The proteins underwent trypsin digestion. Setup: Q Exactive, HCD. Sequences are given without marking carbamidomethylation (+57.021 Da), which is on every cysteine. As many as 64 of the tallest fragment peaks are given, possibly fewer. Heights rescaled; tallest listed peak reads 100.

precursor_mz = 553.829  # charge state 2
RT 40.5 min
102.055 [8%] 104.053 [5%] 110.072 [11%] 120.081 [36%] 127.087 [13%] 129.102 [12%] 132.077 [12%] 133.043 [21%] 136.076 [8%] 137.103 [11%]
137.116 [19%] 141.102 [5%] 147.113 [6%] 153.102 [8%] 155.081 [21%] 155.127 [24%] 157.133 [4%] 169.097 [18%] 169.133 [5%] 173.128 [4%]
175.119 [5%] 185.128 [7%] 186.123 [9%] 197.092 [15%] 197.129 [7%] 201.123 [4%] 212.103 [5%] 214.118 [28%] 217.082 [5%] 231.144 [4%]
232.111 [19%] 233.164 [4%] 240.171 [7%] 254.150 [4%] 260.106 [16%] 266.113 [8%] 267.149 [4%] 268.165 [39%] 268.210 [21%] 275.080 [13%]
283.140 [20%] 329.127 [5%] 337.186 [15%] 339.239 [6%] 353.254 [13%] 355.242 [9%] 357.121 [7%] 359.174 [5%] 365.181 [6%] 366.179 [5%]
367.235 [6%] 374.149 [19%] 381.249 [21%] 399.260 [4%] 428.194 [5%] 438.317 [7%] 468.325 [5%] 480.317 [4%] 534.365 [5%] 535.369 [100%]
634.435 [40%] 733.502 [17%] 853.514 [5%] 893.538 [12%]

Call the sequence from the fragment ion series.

Neutral mass 1105.643 Da (precursor m/z 553.829, 2+).

From the C-terminus, the y series, with water plus one proton (19.018) as its origin:
y1 155.127: +136.109 = K(+8.01)
y2 268.210: +113.083 = L/I
y4 438.317: +170.107 = a gap that may be A + V, or G + L/I (this step gives no order)
y5 535.369: +97.052 = P
y6 634.435: +99.066 = V
y7 733.502: +99.067 = V
y8 893.538: +160.036 = C(+57.02)
From: last y ion; to: whole peptide (MH+); difference: 213.11 = a gap that may be G + R, or N + V (this step gives no order)

b ions in order from the N-terminus, measured from a proton (1.007):
b2 214.118: +213.111 = a gap that may be G + R, or N + V (this step gives no order)
b3 374.149: +160.031 = C(+57.02)

Result: (213.111 Da)CVVP(170.107 Da)LK(+8), incomplete where a mass is shown. Read L as L or I.

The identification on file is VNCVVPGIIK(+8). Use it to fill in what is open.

213.111 = VN (calculated 213.111)
170.107 = GI (calculated 170.106)
Calculated mass 1105.641 Da; observed 1105.643 Da.

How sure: 0.99
Ions assigned:
mz,ion
133.043,C(cam) immonium
137.116,y1-H2O
155.127,y1
186.123,a2
197.092,b2-NH3
214.118,b2
254.150,internal VPG
268.165,internal PGI
268.210,y2
357.121,b3-NH3
359.174,internal CVV
367.235,internal VPGI
374.149,b3
381.249,internal PGII
438.317,y4
535.369,y5
634.435,y6
733.502,y7
893.538,y8